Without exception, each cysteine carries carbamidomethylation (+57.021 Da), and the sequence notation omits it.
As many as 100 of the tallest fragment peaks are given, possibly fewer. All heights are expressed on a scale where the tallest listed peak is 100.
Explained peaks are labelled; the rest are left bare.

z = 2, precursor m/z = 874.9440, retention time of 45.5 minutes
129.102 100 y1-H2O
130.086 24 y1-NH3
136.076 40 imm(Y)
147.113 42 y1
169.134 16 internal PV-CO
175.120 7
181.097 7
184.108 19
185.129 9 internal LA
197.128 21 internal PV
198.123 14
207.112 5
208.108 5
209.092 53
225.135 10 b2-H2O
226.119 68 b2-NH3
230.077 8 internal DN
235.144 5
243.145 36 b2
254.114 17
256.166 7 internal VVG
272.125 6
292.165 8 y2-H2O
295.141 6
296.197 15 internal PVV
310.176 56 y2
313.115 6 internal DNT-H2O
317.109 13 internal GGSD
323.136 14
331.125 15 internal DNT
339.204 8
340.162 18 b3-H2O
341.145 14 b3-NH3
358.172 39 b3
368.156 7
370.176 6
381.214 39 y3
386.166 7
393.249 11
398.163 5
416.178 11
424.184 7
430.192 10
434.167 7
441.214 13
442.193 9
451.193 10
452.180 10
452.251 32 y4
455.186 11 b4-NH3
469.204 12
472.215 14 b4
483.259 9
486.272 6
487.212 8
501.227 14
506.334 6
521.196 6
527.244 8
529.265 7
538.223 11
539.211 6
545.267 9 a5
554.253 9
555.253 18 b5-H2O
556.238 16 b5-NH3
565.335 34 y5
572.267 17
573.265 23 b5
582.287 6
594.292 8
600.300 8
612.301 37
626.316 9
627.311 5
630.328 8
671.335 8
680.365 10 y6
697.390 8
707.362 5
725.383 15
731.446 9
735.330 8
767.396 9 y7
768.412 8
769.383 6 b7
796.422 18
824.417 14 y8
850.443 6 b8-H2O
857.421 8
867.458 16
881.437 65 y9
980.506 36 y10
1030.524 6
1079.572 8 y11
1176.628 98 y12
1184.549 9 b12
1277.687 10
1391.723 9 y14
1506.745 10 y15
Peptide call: NKDNTPVVGGSDLAAYK, probability 0.99
Theoretical neutral mass: 1747.8741 Da
Precursor error: -0.4 ppm
Share of listed intensity explained: 63%
Measured neutral mass: 1747.873 Da

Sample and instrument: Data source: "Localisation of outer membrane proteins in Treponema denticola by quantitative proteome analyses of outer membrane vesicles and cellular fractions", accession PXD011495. Species of origin: Treponema denticola ATCC 35405. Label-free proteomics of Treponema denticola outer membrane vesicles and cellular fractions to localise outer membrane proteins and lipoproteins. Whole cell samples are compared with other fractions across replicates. Recorded for this sample: strain: ATCC 35405. Proteins were digested with trypsin. Instrument: Q Exactive; fragmentation: HCD.